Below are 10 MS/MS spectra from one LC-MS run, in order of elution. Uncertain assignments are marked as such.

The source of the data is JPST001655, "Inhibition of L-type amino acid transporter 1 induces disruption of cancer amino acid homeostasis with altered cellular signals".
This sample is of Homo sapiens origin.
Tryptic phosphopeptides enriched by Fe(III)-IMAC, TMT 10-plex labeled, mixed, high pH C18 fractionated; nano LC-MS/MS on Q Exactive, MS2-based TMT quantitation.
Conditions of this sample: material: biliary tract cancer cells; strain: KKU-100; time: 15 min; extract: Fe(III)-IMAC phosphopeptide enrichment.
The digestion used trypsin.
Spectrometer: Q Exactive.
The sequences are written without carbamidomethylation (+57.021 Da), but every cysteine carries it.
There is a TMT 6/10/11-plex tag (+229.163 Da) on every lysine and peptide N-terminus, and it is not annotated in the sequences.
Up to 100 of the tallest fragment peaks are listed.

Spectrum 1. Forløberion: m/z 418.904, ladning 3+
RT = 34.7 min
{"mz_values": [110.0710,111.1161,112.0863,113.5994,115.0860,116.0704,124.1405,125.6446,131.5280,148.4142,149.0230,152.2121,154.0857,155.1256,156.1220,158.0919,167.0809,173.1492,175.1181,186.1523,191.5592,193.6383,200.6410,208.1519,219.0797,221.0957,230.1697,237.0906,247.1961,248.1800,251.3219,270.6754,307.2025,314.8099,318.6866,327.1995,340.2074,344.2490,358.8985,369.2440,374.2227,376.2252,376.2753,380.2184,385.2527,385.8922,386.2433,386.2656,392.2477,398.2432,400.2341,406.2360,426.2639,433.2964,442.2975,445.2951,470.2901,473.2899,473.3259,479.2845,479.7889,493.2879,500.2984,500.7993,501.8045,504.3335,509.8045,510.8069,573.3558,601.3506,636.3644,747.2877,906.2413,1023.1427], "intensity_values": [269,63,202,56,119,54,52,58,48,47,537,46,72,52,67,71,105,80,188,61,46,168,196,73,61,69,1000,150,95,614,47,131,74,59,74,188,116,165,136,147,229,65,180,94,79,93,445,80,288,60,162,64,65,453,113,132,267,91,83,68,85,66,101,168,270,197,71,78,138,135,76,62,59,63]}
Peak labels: 376.2753 [y1 +K], 433.2964 [y2 +G], 504.3335 [y3 +A], 193.6383 [b1^2 +R], 573.3558 [y4-H3PO4], 470.2901 [b2-NH3], 327.1995 [b4-H3PO4^2], 386.2433 [parent-H3PO4^3], 112.0863 [immonium R-NH3], 230.1697 [intact tag]
Suggested sequence: RTPS[+79.9663]AGK
Confidence: good, 90%
Other possibilities: RT[+79.9663]PSAGK - speculative, 5%
Too few site-determining ions to place the modification firmly.
Calculated mass: 1253.6899 Da
Explained intensity: 31%
Protein: Proliferation marker protein Ki-67 (MKI67, P46013)
Observed mass: 1253.690 Da

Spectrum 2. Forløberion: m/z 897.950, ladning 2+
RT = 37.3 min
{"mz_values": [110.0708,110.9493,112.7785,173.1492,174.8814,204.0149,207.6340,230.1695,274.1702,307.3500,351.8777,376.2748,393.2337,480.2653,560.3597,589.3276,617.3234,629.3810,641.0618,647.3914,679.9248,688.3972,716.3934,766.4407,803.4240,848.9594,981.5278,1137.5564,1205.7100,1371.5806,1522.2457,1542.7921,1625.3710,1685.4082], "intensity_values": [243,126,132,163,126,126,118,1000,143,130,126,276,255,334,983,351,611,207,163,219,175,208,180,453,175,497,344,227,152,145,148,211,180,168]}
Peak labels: 376.2748 [y1 +K], 560.3597 [y3 +PS], 393.2337 [b1 +Y], 480.2653 [b2 +S], 617.3234 [b3 +H], 716.3934 [b4 +V], 803.4240 [b5 +S], 629.3810 [y4-H3PO4], 766.4407 [y5-H3PO4], 981.5278 [y7-H3PO4], 1137.5564 [b8-H3PO4], 589.3276 [a3], 688.3972 [a4], 848.9594 [parent-H3PO4^2], 110.0708 [immonium H], 230.1695 [intact tag]
Suggested sequence: YSHVSQHS[+79.9663]PSK
Confidence: good, 95%
Other possibilities: -
Calculated mass: 1793.8867 Da
Explained intensity: 70%
Protein: Protein RRP5 homolog (PDCD11, Q14690)
Observed mass: 1793.885 Da

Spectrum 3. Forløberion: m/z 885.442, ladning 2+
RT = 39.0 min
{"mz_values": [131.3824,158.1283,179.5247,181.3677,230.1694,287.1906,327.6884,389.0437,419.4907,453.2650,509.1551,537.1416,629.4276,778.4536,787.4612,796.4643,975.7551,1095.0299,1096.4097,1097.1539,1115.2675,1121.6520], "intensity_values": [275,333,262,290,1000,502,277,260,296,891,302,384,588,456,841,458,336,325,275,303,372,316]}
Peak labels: 629.4276 [y3 +PKR], 287.1906 [b1 +G], 1121.6520 [y9-H3PO4], 453.2650 [b3-H3PO4], 230.1694 [intact tag]
Suggested sequence: GPS[+79.9663]PAPASS[+79.9663]PKR
Confidence: fair, 80%
Other possibilities: GPS[+79.9663]PAPAS[+79.9663]SPKR - speculative, 10%
Too few site-determining ions to place the modification firmly.
Protein: Splicing factor, arginine/serine-rich 19 (SCAF1, Q9H7N4)
Observed mass: 1768.869 Da

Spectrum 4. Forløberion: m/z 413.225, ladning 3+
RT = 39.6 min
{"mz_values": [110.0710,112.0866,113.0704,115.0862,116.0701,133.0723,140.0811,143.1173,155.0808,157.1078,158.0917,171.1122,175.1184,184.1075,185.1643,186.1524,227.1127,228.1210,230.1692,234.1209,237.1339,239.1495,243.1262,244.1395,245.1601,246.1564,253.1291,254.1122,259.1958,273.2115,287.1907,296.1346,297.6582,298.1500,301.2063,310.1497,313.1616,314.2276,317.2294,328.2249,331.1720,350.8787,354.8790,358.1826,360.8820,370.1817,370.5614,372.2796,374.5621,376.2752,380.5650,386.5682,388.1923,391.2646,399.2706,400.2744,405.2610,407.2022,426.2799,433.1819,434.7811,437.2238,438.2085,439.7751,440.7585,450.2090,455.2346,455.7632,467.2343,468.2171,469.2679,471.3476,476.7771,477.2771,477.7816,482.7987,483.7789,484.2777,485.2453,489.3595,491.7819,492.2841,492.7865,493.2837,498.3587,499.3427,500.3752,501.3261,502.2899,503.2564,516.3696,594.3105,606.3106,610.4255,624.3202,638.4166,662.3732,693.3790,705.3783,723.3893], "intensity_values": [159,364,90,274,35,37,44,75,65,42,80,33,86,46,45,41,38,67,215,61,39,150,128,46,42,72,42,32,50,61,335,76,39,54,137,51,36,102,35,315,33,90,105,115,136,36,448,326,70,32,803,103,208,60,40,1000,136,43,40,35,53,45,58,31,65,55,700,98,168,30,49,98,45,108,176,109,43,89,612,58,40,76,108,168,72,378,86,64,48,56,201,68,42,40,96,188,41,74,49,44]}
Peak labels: 175.1184 [y1 +R], 287.1907 [b1 +G], 400.2744 [b2 +L], 499.3427 [b3 +V], 328.2249 [b4^2 +R], 405.2610 [b6^2 +PG], 157.1078 [y1-H2O], 158.0917 [y1-NH3], 244.1395 [y2-H3PO4], 331.1720 [y3-H3PO4], 388.1923 [y4-H3PO4], 485.2453 [y5-H3PO4], 243.1262 [y5-H3PO4^2], 467.2343 [y8-H2O^2], 638.4166 [b4-NH3], 439.7751 [b7-H2O^2], 259.1958 [a1], 372.2796 [a2], 471.3476 [a3], 380.5650 [parent-H3PO4^3], 155.0808 [int. PG], 112.0866 [immonium R-NH3], 230.1692 [intact tag]
Suggested sequence: GLVRPGSS[+79.9663]R
Confidence: good, 85%
Other possibilities: GLVRPGS[+79.9663]SR - speculative, 15%
Too few site-determining ions to place the modification firmly.
Calculated mass: 1236.6543 Da
Explained intensity: 47%
Protein: YLP motif-containing protein 1 (YLPM1, P49750)
Observed mass: 1236.653 Da

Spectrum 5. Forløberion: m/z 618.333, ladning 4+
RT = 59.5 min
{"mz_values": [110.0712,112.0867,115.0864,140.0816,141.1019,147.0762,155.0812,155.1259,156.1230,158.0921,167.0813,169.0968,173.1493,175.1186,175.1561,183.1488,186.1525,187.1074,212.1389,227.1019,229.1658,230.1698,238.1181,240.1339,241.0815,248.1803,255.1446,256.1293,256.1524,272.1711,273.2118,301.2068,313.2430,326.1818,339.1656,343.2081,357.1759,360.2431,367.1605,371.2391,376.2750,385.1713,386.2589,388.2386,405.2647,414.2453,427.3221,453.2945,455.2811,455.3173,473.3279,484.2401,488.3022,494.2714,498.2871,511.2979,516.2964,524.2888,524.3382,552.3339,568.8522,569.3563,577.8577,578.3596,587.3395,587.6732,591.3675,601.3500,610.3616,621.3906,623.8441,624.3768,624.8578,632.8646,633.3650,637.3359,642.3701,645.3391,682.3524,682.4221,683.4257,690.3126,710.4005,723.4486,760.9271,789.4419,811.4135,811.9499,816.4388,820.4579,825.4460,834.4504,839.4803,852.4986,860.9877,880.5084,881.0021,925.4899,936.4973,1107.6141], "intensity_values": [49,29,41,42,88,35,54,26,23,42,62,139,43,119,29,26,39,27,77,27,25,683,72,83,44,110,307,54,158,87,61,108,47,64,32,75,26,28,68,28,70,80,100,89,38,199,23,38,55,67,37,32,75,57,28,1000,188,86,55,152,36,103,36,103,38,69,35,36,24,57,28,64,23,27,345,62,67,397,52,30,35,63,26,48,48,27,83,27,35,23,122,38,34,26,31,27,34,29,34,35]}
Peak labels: 175.1186 [y1 +R], 272.1711 [y2 +P], 343.2081 [y3 +A], 414.2453 [y4 +A], 511.2979 [y5 +P], 256.1524 [y5^2], 624.3768 [y6 +I], 723.4486 [y7 +V], 852.4986 [y8 +E], 1107.6141 [y11 +PGT], 301.2068 [b1 +A], 388.2386 [b2 +S], 516.2964 [b3 +Q], 645.3391 [b4 +E], 682.3524 [b8^2], 158.0921 [y1-NH3], 255.1446 [y2-NH3], 326.1818 [y3-NH3], 494.2714 [y5-NH3], 498.2871 [b3-H2O], 811.4135 [b6-H3PO4], 633.3650 [b8-H3PO4^2], 710.4005 [b10-H3PO4^2], 760.9271 [b11-H3PO4^2], 825.4460 [b12-H3PO4^2], 273.2118 [a1], 360.2431 [a2], 488.3022 [a3], 141.1019 [int. PA-CO], 155.0812 [int. PG], 169.0968 [int. PA], 227.1019 [int. EP], 238.1181 [int. PGT-H2O], 240.1339 [int. PAA], 256.1293 [int. PGT], 385.1713 [int. PGTE], 427.3221 [int. PK-CO], 455.3173 [int. PK], 484.2401 [int. PGTEV], 839.4803 [int. PKPGTE], 112.0867 [immonium R-NH3], 230.1698 [intact tag]
Suggested sequence: ASQEPS[+79.9663]PKPGTEVIPAAPR
Confidence: firm, 99%
Other possibilities: -
Calculated mass: 2469.3034 Da
Explained intensity: 67%
Protein: FLYWCH family member 2 (FLYWCH2, Q96CP2)
Observed mass: 2469.303 Da

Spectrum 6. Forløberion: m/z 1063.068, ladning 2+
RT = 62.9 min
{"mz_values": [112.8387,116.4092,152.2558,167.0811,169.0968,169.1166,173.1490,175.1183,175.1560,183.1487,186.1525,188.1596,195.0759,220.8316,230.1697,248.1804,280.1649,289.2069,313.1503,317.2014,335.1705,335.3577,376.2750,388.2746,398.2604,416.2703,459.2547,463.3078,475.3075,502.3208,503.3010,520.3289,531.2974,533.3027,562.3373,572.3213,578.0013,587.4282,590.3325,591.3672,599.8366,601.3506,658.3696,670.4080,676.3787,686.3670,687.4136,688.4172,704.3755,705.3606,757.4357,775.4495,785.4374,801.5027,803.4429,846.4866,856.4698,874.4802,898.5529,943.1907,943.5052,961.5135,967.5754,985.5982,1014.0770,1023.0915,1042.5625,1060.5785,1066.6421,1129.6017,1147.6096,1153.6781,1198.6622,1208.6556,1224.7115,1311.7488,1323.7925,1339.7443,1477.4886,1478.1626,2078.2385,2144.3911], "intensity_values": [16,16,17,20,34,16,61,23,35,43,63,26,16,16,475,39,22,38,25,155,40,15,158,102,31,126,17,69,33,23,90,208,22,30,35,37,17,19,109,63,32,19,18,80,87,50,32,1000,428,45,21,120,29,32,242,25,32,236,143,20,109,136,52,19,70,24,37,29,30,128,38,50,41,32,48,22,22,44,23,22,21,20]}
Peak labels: 376.2750 [y1 +K], 463.3078 [y2 +S], 520.3289 [y3 +G], 591.3672 [y4 +A], 688.4172 [y5 +P], 801.5027 [y6 +I], 898.5529 [y7 +P], 317.2014 [b1 +S], 416.2703 [b2 +V], 503.3010 [b3 +S], 590.3325 [b4 +S], 704.3755 [b5 +N], 803.4429 [b6 +V], 874.4802 [b7 +A], 961.5135 [b8 +S], 1060.5785 [b9 +V], 502.3208 [y3-H2O], 670.4080 [y5-H2O], 967.5754 [y8-H3PO4], 1066.6421 [y9-H3PO4], 1153.6781 [y10-H3PO4], 1224.7115 [y11-H3PO4], 398.2604 [b2-H2O], 572.3213 [b4-H2O], 686.3670 [b5-H2O], 785.4374 [b6-H2O], 856.4698 [b7-H2O], 943.5052 [b8-H2O], 1042.5625 [b9-H2O], 1129.6017 [b10-H3PO4], 1339.7443 [b12-H3PO4], 289.2069 [a1], 388.2746 [a2], 475.3075 [a3], 562.3373 [a4], 676.3787 [a5], 775.4495 [a6], 846.4866 [a7], 1014.0770 [parent-H3PO4^2], 169.0968 [int. PA], 313.1503 [int. PAGS], 230.1697 [intact tag]
Suggested sequence: SVSSNVASVS[+79.9663]PIPAGSK
Confidence: firm, 99%
Other possibilities: -
Calculated mass: 2124.1233 Da
Explained intensity: 83%
Protein: Cytoplasmic dynein 1 light intermediate chain 1 (DYNC1LI1, Q9Y6G9)
Observed mass: 2124.121 Da

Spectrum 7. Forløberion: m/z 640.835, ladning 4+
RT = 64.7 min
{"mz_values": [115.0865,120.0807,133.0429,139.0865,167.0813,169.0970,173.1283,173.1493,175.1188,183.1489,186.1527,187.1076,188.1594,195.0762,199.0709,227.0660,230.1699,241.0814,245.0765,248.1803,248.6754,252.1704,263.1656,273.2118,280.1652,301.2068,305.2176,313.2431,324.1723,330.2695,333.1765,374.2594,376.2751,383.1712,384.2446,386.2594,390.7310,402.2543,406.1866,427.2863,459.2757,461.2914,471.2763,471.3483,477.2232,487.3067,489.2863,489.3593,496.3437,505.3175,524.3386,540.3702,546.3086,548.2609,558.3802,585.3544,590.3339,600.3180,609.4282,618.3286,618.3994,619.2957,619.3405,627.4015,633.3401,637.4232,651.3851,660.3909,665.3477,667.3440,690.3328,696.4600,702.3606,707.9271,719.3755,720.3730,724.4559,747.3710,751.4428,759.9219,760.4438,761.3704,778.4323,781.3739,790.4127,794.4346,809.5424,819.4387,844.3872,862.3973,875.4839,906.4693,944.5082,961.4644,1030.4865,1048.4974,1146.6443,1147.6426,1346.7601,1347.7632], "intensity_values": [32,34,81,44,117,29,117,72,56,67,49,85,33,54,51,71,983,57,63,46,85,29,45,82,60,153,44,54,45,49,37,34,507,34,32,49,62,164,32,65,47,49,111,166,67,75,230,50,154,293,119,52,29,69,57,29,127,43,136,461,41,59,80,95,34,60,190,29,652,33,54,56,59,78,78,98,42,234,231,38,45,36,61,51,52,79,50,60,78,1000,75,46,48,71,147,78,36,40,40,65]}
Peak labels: 376.2751 [y1 +K], 505.3175 [y2 +E], 665.3477 [y3 +C], 333.1765 [y3^2], 778.4323 [y4 +I], 875.4839 [y5 +P], 301.2068 [b1 +A], 402.2543 [b2 +T], 489.2863 [b3 +S], 618.3286 [b4 +E], 747.3710 [b5 +E], 862.3973 [b6 +D], 961.4644 [b7 +V], 1048.4974 [b8 +S], 759.9219 [b10^2 +IK], 487.3067 [y2-H2O], 324.1723 [y3-H2O^2], 944.5082 [y6-H3PO4], 651.3851 [y7-H3PO4^2], 707.9271 [y8-H3PO4^2], 751.4428 [y9-H3PO4^2], 384.2446 [b2-H2O], 471.2763 [b3-H2O], 600.3180 [b4-H2O], 844.3872 [b6-H2O], 1030.4865 [b8-H2O], 794.4346 [b11-H3PO4^2], 273.2118 [a1], 374.2594 [a2], 461.2914 [a3], 590.3339 [a4], 719.3755 [a5], 169.0970 [int. VS-H2O], 187.1076 [int. VS], 227.0660 [int. ED-H2O], 245.0765 [int. ED], 471.3483 [int. IK], 540.3702 [int. SIK-H2O], 558.3802 [int. SIK], 133.0429 [immonium C(cam)], 230.1699 [intact tag]
Suggested sequence: ATSEEDVSIKS[+79.9663]PICEK
Confidence: firm, 99%
Other possibilities: -
Calculated mass: 2559.3112 Da
Explained intensity: 68%
Protein: Telomere-associated protein RIF1 (RIF1, Q5UIP0)
Observed mass: 2559.311 Da

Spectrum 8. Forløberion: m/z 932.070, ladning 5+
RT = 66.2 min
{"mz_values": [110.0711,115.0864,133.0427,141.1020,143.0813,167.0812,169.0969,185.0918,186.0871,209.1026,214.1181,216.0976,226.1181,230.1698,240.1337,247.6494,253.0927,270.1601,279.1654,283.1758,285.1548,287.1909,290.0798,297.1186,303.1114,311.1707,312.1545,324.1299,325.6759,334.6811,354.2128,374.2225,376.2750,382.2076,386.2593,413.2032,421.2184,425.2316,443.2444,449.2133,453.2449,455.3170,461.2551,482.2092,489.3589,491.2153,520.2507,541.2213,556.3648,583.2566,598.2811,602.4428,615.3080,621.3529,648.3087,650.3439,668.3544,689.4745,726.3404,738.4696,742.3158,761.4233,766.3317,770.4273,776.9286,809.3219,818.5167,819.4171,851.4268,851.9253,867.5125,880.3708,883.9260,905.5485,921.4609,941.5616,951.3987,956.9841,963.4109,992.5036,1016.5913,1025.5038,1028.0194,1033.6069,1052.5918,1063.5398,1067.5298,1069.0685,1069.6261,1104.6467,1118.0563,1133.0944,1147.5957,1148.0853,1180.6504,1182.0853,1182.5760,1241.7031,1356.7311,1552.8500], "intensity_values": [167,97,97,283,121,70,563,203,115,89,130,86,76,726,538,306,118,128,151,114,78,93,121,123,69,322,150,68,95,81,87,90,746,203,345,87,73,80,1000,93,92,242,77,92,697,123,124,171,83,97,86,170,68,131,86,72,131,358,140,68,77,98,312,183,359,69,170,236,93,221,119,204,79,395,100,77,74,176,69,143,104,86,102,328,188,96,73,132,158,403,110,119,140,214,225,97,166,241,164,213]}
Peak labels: 376.2750 [y1 +K], 489.3589 [y2 +L], 602.4428 [y3 +I], 689.4745 [y4 +S], 818.5167 [y5 +E], 905.5485 [y6 +S], 1033.6069 [y7 +Q], 1104.6467 [y8 +A], 1241.7031 [y9 +H], 621.3529 [y9^2], 1356.7311 [y10 +D], 1552.8500 [y12 +PV], 776.9286 [y12^2], 921.4609 [y14^2 +CE], 956.9841 [y15^2 +A], 992.5036 [y16^2 +A], 1028.0194 [y17^2 +A], 1063.5398 [y18^2 +A], 287.1909 [b1 +G], 374.2225 [b2 +S], 541.2213 [b3 +S[+79.9663]], 766.3317 [b5 +PQ], 880.3708 [b6 +N], 819.4171 [b11^2], 1118.0563 [b17^2], 1182.0853 [b18^2 +Q], 443.2444 [b3-H3PO4], 668.3544 [b5-H3PO4], 963.4109 [b7-H2O], 770.4273 [b11-H3PO4^2], 1069.0685 [b17-H3PO4^2], 1133.0944 [b18-H3PO4^2], 115.0864 [int. AA-CO], 141.1020 [int. PA-CO], 143.0813 [int. AA], 167.0812 [int. PS-H2O], 169.0969 [int. PA], 185.0918 [int. PS], 186.0871 [int. GQ], 209.1026 [int. HA], 214.1181 [int. AAA], 216.0976 [int. NT], 226.1181 [int. PQ], 240.1337 [int. PAA], 253.0927 [int. DH], 285.1548 [int. AAAA], 290.0798 [int. CE], 303.1114 [int. AAC], 311.1707 [int. PAAA], 312.1545 [int. PVD], 324.1299 [int. DHA], 382.2076 [int. PAAAA], 413.2032 [int. PSVE], 449.2133 [int. PVDH], 453.2449 [int. PAAAAA], 455.3170 [int. PK], 520.2507 [int. PVDHA], 556.3648 [int. TPK], 598.2811 [int. PSVEGQ], 648.3087 [int. PVDHAQ], 738.4696 [int. PKPSV], 867.5125 [int. PKPSVE], 110.0711 [immonium H], 133.0427 [immonium C(cam)], 230.1698 [intact tag]
Suggested sequence: GSS[+79.9663]PQNTTTPKPSVEGQQPAAAAACEPVDHAQSESILK
Confidence: firm, 98%
Other possibilities: -
Calculated mass: 4655.3147 Da
Explained intensity: 75%
Protein: Inverted formin-2 (INF2, Q27J81)
Observed mass: 4655.314 Da

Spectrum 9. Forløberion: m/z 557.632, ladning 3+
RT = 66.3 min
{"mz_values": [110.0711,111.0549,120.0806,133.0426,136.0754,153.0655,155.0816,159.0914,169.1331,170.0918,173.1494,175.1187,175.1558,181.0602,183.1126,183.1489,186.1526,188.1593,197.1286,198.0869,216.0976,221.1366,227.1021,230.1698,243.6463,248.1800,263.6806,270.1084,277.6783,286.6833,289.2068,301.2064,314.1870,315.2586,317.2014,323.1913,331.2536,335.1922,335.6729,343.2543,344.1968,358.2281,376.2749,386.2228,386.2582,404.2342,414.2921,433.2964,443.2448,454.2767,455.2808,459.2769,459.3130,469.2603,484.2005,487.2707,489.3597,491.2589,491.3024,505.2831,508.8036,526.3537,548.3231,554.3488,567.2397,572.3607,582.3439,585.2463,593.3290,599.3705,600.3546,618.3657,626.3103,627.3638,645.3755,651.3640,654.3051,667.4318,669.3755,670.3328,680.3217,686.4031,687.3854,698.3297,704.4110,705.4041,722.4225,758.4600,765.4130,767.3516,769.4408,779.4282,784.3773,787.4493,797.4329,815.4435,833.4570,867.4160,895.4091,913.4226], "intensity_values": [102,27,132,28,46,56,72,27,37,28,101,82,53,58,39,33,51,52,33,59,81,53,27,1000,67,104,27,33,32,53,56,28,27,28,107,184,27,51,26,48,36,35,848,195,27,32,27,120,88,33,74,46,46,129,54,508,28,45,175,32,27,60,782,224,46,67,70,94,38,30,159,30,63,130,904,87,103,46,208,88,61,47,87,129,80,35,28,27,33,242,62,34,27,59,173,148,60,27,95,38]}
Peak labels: 376.2749 [y1 +K], 491.3024 [y2 +D], 548.3231 [y3 +G], 645.3755 [y4 +P], 323.1913 [y4^2], 758.4600 [y5 +L], 317.2014 [b1 +S], 484.2005 [b2 +S[+79.9663]], 585.2463 [b3 +T], 698.3297 [b4 +L], 913.4226 [b6 +SQ], 627.3638 [y4-H2O], 314.1870 [y4-H2O^2], 386.2228 [b2-H3PO4], 567.2397 [b3-H2O], 600.3546 [b4-H3PO4], 680.3217 [b4-H2O], 687.3854 [b5-H3PO4], 767.3516 [b5-H2O], 815.4435 [b6-H3PO4], 895.4091 [b6-H2O], 289.2068 [a1], 670.3328 [a4], 155.0816 [int. PG], 198.0869 [int. SQ-H2O], 216.0976 [int. SQ], 270.1084 [int. PGD], 230.1698 [intact tag]
Suggested sequence: SS[+79.9663]TLSQLPGDK
Confidence: good, 85%
Other possibilities: SST[+79.9663]LSQLPGDK - speculative, 5%
Too few site-determining ions to place the modification firmly.
Calculated mass: 1669.8694 Da
Explained intensity: 56%
Protein: C-Jun-amino-terminal kinase-interacting protein 4 (SPAG9, O60271)
Observed mass: 1669.874 Da

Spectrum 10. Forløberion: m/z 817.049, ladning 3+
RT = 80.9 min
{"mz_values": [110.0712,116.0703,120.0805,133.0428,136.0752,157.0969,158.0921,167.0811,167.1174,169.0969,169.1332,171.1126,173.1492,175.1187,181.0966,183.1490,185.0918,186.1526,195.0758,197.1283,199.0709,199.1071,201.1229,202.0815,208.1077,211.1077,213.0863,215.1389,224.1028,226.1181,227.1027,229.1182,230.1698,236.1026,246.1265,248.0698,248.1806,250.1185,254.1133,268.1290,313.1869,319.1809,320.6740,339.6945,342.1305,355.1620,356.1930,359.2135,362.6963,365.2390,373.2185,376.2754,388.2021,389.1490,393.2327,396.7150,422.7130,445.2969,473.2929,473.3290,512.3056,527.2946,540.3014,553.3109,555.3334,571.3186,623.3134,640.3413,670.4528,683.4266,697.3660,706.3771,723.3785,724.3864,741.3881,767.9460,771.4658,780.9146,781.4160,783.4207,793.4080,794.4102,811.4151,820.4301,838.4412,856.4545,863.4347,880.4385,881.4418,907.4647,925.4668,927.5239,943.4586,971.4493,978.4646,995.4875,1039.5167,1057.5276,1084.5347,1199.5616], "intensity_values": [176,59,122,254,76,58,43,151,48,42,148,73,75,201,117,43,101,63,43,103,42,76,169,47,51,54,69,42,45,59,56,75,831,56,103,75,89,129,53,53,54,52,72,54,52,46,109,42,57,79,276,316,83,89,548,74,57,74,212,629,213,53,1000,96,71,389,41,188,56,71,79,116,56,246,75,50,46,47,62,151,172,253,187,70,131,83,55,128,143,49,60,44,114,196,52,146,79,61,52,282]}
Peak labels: 175.1187 [y1 +R], 373.2185 [y3 +PT], 571.3186 [y5 +PT], 393.2327 [b1 +Y], 540.3014 [b2 +F], 724.3864 [b4 +PS], 811.4151 [b5 +S], 971.4493 [b6 +C], 1084.5347 [b7 +L], 1199.5616 [b8 +D], 158.0921 [y1-NH3], 356.1930 [y3-NH3], 553.3109 [y5-H2O], 640.3413 [y6-H3PO4], 320.6740 [y6-H3PO4^2], 741.3881 [y7-H3PO4], 838.4412 [y8-H3PO4], 925.4668 [y9-H3PO4], 1039.5167 [y10-H3PO4], 706.3771 [b4-H2O], 793.4080 [b5-H2O], 365.2390 [a1], 512.3056 [a2], 783.4207 [a5], 943.4586 [a6], 389.1490 [int. CLD], 120.0805 [immonium F], 133.0428 [immonium C(cam)], 136.0752 [immonium Y], 230.1698 [intact tag]
Suggested sequence: YFPSSCLDLNSPTS[+79.9663]PTPTR
Confidence: good, 95%
Other possibilities: -
Calculated mass: 2448.1235 Da
Explained intensity: 51%
Protein: Cyclin-dependent kinase-like 5 (CDKL5, O76039)
Observed mass: 2448.125 Da